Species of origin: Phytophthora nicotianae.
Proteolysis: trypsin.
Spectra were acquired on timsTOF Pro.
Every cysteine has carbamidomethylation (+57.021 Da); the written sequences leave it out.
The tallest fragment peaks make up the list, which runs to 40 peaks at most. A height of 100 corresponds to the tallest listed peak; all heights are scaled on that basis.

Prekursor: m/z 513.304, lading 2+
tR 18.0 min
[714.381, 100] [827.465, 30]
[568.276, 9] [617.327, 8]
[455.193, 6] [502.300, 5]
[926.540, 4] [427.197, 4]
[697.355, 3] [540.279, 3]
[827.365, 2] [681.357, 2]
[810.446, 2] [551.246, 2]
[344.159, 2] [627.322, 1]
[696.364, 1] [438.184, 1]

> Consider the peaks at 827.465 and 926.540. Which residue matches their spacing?
Observed difference: 99.075. Matching residue: valine (V). Residue mass: 99.068.

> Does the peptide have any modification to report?
No reportable modification.

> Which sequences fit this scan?
VVIPDNQLK - 0.99

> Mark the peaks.
502.30 y4
617.33 y5
714.38 y6
827.47 y7
926.54 y8
696.36 y6-H2O
697.36 y6-NH3
810.45 y7-NH3
455.19 int. PDNQ
568.28 int. PDNQL

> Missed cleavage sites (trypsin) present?
Zero.

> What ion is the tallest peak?
The ion y6 gives the peak at m/z 714.381; it corresponds to the last 6 residues (PDNQLK), charge 1+.

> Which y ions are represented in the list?
y4, y5, y6, y7 and y8.

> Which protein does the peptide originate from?
Uncharacterized protein (L917_15235, W2KIY7), residues 76 to 84; number of other genes with the same peptide: 2.